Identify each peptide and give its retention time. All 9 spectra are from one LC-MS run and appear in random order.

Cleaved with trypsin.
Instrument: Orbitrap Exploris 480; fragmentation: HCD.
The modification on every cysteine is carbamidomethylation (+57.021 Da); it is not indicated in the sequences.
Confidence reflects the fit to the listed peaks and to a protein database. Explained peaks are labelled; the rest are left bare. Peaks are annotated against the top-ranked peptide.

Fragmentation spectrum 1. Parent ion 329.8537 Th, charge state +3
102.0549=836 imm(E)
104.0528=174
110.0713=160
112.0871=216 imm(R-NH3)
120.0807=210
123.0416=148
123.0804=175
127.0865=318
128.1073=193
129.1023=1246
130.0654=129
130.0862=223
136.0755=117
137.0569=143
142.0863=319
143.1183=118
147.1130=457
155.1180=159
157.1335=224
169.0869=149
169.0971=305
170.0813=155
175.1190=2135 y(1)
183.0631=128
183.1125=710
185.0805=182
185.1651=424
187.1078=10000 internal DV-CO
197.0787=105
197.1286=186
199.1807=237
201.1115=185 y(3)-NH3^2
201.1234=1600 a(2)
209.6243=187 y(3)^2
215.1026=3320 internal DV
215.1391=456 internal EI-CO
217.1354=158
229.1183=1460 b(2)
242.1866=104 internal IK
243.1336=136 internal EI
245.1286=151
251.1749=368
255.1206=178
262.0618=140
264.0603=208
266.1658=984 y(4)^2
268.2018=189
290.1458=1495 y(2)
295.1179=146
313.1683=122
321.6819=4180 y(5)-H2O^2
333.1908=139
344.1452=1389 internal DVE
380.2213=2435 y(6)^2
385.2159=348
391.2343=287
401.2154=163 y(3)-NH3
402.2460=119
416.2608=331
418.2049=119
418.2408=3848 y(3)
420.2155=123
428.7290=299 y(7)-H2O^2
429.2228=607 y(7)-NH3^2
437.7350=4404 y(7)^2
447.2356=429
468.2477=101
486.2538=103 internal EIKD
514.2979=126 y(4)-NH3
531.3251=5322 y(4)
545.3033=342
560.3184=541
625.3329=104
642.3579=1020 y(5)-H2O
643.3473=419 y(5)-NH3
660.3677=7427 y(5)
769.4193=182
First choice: LDVEIKDR 99%
Eluted at 21.4 min

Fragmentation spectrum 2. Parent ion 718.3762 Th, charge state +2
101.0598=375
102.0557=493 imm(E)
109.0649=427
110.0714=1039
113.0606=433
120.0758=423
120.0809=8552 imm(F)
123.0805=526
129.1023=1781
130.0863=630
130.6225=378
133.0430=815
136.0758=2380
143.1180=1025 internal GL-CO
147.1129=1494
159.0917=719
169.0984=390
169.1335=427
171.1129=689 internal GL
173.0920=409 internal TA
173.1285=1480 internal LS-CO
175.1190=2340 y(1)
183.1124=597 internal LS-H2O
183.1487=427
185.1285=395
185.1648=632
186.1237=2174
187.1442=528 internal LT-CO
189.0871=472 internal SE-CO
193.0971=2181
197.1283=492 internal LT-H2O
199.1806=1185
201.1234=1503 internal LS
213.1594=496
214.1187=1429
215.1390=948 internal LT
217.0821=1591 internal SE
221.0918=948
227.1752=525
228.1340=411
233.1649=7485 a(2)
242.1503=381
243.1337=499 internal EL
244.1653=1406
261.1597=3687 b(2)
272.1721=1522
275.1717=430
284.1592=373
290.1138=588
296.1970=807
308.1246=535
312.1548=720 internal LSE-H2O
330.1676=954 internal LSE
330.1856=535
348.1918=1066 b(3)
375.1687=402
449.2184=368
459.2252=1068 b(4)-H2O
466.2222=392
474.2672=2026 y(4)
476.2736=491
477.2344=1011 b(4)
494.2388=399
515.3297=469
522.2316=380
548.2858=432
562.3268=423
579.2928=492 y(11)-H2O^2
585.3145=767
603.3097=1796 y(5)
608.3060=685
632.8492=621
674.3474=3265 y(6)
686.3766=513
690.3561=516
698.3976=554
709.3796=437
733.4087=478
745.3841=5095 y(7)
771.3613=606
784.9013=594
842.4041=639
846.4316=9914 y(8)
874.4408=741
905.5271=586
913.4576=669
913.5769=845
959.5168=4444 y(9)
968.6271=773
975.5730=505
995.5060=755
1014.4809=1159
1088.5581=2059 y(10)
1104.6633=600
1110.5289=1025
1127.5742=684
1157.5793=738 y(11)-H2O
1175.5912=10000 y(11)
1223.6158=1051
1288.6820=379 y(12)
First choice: FLSELTAAEGLER 99%
Eluted at 43.3 min

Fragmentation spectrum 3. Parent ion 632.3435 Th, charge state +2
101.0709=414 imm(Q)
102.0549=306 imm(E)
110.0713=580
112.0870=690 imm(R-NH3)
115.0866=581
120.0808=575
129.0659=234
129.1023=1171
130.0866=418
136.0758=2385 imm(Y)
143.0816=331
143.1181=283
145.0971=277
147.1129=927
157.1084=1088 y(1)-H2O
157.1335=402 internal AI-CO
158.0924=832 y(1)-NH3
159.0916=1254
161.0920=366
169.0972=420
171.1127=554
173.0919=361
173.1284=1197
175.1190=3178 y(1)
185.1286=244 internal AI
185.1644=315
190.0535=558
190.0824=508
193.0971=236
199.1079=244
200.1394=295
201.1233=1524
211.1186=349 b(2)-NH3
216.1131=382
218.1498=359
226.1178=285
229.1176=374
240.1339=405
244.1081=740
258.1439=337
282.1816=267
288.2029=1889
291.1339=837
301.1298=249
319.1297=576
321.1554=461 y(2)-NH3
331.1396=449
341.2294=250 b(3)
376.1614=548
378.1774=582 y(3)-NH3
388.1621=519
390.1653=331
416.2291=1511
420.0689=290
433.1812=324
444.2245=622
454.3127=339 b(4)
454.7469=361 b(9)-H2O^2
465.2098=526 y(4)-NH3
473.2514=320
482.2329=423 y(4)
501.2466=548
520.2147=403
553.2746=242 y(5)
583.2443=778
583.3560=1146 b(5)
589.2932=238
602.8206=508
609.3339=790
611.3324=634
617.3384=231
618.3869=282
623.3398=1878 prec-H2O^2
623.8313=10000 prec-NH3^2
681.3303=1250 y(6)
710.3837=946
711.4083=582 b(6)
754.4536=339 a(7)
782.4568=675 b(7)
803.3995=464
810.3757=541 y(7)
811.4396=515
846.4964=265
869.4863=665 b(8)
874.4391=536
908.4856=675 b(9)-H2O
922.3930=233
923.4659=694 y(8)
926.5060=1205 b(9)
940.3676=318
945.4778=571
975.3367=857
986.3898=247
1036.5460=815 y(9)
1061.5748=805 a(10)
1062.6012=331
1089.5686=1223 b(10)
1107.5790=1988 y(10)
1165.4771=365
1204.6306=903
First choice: RAILEQASGYR 99%
Eluted at 22.8 min

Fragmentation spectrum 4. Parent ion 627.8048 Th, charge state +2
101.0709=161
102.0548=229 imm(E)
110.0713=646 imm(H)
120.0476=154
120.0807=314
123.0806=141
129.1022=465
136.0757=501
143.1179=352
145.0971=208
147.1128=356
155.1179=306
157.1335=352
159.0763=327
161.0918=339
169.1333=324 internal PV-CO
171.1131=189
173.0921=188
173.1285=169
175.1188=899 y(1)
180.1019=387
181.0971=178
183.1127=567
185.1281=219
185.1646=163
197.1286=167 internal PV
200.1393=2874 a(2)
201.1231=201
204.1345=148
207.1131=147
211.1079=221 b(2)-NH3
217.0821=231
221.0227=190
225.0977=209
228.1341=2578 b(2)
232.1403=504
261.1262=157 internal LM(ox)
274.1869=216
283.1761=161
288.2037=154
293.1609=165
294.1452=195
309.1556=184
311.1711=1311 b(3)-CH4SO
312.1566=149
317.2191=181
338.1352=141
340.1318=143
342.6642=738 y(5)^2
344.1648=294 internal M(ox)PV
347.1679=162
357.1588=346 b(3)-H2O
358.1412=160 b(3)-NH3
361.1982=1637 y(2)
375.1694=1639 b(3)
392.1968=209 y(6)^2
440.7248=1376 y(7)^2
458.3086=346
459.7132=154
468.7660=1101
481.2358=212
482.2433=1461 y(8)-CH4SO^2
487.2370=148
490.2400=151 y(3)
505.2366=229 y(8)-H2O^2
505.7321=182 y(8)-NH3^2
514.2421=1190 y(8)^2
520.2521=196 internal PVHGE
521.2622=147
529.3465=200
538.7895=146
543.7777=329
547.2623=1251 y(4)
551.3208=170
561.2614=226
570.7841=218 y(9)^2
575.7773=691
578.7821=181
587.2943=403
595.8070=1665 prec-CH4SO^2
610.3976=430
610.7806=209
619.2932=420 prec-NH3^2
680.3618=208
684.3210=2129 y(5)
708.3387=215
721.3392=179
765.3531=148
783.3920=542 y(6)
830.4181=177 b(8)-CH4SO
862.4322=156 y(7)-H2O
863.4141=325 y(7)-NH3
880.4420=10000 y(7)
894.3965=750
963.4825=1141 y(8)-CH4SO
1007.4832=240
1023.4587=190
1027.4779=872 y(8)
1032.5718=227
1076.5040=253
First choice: NLM(ox)PVHGEWR 99%
Eluted at 24.5 min

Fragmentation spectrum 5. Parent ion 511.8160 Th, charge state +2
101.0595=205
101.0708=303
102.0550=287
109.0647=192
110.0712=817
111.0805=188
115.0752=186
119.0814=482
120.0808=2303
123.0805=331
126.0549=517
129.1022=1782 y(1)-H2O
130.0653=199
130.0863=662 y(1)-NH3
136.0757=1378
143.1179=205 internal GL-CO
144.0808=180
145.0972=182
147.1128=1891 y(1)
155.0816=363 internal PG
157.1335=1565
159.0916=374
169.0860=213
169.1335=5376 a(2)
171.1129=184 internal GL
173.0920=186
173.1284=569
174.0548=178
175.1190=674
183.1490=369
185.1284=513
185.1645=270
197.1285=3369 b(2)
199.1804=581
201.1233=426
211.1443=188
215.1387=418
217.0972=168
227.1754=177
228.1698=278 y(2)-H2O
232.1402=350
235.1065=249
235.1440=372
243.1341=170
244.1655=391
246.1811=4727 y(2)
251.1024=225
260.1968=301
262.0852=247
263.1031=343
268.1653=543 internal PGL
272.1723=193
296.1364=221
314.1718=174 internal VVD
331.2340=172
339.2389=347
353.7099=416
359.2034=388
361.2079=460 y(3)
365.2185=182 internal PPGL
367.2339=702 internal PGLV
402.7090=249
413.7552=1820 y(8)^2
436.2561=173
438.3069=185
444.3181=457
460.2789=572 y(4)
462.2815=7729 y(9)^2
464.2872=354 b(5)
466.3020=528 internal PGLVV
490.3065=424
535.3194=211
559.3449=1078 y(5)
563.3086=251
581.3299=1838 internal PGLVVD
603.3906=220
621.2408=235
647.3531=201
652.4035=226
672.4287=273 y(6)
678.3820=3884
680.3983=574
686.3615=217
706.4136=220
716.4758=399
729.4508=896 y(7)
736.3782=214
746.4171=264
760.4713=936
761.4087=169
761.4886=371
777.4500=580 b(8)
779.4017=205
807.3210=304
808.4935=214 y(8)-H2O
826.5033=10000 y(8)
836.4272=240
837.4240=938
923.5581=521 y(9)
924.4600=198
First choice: VPPGLVVDVK 99%
Eluted at 35.8 min

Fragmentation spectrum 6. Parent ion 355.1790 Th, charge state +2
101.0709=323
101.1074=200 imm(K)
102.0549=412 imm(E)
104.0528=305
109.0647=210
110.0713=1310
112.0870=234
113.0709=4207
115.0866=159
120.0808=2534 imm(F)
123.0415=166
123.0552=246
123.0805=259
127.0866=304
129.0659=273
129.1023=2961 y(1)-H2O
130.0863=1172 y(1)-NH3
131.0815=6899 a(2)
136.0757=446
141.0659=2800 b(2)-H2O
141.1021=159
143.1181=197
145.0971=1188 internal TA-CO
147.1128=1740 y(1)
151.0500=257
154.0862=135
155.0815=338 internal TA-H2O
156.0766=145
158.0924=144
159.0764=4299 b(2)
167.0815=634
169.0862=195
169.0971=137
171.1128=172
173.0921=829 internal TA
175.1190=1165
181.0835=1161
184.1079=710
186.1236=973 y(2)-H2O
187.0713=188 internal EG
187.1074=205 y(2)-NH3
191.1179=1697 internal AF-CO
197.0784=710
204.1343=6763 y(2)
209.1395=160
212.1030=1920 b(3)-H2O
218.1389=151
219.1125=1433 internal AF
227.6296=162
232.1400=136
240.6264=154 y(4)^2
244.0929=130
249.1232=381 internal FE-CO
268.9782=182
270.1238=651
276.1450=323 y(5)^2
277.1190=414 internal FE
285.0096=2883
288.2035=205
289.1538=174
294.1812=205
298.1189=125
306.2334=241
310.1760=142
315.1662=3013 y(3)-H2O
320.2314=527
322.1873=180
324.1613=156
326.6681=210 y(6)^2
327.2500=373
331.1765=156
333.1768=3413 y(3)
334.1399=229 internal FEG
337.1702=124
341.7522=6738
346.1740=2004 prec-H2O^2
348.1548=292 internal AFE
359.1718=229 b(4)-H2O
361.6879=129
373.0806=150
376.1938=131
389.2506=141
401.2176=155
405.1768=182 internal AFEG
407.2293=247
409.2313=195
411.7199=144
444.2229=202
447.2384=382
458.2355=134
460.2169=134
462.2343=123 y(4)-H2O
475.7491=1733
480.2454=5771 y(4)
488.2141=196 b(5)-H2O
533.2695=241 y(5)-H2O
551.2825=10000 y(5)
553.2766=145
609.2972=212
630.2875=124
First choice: GTAFEGK 99%
Eluted at 8.2 min

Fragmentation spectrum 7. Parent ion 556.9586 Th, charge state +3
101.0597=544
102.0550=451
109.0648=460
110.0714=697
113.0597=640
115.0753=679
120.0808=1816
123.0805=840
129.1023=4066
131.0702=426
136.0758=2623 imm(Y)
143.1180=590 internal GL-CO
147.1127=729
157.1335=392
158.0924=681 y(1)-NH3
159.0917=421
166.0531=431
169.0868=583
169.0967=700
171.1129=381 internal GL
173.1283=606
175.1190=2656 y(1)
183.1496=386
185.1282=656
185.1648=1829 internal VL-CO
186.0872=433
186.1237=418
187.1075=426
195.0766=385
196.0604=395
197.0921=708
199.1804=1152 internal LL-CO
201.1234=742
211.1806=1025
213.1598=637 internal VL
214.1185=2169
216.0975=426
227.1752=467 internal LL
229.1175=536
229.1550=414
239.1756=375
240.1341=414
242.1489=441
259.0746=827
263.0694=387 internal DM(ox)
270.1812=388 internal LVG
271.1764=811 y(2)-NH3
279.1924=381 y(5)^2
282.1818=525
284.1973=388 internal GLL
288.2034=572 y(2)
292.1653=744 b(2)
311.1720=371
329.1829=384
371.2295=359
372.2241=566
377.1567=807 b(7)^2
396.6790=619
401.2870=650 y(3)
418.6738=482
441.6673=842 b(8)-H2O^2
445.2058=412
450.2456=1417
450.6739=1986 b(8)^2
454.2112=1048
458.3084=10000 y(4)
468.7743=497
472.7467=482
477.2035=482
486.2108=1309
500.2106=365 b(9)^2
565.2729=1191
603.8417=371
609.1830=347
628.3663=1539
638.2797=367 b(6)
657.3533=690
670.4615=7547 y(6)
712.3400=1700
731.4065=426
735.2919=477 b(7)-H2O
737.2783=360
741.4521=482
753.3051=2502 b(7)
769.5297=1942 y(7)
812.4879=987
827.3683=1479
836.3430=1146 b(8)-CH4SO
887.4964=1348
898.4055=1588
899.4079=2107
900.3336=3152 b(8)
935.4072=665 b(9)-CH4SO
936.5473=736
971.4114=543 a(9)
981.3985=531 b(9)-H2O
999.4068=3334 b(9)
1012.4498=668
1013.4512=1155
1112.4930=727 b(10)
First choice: YKDSGSDM(ox)VLVGLLR 95%
Eluted at 43.1 min

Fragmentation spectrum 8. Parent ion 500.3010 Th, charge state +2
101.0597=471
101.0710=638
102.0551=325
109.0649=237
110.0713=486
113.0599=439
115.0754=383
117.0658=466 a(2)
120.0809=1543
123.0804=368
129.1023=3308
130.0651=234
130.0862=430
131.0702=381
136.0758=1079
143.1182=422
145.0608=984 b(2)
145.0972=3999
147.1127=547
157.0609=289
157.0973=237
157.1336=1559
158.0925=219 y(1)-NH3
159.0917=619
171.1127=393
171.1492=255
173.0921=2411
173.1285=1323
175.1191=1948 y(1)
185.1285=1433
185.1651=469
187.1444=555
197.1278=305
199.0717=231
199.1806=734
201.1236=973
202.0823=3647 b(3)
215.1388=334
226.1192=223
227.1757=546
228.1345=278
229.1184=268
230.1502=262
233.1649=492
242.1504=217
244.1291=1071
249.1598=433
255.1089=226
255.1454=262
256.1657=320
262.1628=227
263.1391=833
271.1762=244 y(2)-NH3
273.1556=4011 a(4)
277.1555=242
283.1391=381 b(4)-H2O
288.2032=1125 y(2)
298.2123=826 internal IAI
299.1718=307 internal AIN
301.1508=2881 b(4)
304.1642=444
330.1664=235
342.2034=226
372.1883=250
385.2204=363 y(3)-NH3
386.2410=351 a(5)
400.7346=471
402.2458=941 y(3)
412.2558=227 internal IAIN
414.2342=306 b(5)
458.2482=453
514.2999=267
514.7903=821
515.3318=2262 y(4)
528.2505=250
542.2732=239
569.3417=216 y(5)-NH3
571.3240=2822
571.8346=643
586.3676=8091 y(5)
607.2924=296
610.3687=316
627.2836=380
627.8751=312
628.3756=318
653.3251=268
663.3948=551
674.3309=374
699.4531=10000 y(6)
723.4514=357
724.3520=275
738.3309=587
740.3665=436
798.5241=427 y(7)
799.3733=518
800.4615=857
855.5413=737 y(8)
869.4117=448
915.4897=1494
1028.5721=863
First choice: SGGVIAINLR 99%
Another precursor seems to contribute: TAAILLDTKGPEIR, charge 3, m/z 499.96; its peaks: b(2) 173.0921, b(3) 244.1291, y(4) 514.2999, y(5) 571.3240, y(7) 800.4615, y(8) 915.4897, y(9) 1028.5721
Eluted at 38.2 min

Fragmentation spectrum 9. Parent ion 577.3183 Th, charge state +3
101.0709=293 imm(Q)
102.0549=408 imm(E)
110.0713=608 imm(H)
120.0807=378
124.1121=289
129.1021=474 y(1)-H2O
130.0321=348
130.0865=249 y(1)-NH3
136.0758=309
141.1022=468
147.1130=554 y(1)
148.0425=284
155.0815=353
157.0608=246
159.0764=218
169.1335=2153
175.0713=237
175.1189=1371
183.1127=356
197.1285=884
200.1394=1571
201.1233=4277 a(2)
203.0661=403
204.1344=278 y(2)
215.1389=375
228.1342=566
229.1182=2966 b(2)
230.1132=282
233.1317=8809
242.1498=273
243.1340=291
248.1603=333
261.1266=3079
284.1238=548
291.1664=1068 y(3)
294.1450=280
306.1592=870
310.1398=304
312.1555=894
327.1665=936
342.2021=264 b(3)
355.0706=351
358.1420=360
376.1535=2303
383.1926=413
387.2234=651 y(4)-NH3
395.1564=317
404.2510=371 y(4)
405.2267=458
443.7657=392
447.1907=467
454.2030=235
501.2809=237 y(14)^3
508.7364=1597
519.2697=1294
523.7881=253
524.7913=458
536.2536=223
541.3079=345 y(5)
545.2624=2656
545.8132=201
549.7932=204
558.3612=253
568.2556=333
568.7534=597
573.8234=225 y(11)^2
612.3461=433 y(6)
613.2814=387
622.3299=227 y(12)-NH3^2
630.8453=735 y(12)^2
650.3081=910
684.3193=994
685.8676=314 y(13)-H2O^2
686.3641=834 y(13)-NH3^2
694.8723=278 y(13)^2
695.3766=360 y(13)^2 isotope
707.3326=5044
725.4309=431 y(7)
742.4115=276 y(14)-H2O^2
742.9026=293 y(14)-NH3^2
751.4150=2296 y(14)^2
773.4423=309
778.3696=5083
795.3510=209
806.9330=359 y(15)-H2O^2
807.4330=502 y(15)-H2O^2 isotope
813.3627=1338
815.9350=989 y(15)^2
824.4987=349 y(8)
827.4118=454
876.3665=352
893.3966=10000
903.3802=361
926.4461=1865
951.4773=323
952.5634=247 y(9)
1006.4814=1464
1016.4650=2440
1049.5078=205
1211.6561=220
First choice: VELQNGHQVLAHISGK 99%
Another precursor seems to contribute: M(ox)LDAGMNVMR, charge 2, m/z 577.26; its peaks: y(1) 175.1189, b(2) 261.1266, y(2) 306.1592, b(3) 376.1535, y(3) 405.2267, b(4) 447.1907, y(4) 519.2697, y(5) 650.3081, y(6) 707.3326, y(7) 778.3696, y(8) 893.3966, y(9) 1006.4814
Eluted at 30.2 min